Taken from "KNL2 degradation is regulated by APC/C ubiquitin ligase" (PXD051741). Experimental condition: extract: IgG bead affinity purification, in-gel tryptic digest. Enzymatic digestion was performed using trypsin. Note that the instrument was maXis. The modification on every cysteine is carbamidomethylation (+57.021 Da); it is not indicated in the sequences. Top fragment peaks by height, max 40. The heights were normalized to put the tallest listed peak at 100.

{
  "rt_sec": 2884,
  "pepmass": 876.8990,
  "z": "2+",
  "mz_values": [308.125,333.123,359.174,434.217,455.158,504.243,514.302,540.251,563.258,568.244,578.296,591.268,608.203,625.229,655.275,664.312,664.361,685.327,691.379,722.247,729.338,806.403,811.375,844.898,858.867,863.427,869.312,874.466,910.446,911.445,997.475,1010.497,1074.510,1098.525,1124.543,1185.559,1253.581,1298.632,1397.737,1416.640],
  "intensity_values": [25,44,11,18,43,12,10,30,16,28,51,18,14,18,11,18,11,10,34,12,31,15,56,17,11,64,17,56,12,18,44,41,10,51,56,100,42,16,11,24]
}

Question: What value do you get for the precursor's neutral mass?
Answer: (m/z − 1.00728) × 2 = 1751.783 Da.

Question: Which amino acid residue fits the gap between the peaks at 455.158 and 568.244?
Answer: The spacing of 113.086 matches leucine or isoleucine (L/I), whose residue mass is 113.084.

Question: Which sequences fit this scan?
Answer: SGYM[+15.9949]LSTSVFTECVR
Certainty: confident, 99%

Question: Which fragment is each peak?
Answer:
- y_10, 1185.56
- y_6, 811.38
- y_9, 1098.53
- y_8, 997.48
- b_4, 455.16
- a_5, 540.25
- b_5, 568.24
- b_3, 308.13
- y_5, 664.31
- y_3, 434.22
- prec-CH4SO++, 844.90
- y_4, 563.26
- y_11, 1298.63
- y_7, 910.45
- b_5-CH4SO, 504.24
- b_6, 655.28

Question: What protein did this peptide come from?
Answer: Pentatricopeptide repeat-containing protein At1g26460, mitochondrial (At1g26460, Q9FZD1), residues 257 to 271; it is shared, with other genes numbering 3.